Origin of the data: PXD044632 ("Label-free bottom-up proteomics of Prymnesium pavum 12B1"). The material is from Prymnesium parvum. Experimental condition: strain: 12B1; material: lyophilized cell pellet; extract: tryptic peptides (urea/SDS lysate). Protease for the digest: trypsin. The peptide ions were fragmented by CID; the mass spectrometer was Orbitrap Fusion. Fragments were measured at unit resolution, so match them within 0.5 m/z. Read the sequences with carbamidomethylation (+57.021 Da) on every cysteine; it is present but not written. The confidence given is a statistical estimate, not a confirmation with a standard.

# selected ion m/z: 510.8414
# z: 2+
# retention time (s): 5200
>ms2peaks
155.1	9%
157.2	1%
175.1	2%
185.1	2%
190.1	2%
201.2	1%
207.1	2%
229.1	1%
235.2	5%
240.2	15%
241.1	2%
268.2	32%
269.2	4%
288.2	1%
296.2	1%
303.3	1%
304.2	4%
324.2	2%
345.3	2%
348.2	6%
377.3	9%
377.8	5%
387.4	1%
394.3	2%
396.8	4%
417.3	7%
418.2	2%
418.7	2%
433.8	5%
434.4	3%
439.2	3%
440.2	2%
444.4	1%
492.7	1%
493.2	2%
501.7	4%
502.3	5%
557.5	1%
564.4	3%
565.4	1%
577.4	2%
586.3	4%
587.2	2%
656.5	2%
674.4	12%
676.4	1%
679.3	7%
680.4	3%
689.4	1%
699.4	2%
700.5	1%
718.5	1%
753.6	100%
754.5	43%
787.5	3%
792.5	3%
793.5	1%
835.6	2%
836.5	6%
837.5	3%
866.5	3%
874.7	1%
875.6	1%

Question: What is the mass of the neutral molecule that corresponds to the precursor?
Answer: Computed: 1019.668 Da. Method: (m/z − 1.00728) × 2.

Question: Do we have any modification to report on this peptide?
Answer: No, none.

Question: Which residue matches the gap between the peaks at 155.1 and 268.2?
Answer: The difference is 113.1, which corresponds to leucine or isoleucine (L/I), residue mass 113.1.

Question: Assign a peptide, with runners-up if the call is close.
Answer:
1. GPIPVLVVVK (99%)

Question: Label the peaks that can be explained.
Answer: 155.1 [b2+]; 240.2 [a3+]; 268.2 [b3+]; 377.3 [y7++]; 433.8 [y8++]; 753.6 [y7+]; 754.5 [y7+ iso1]; 866.5 [y8+]

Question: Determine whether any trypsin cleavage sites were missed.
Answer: There are none.

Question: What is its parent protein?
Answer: DNA/RNA-binding protein Alba-like domain-containing protein (AB1Y20_000557, A0AB34KAF1), residues 208 to 217.

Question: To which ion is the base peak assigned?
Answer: The peak at m/z 753.6 is y7+: the last 7 residues (PVLVVVK), charge 1+.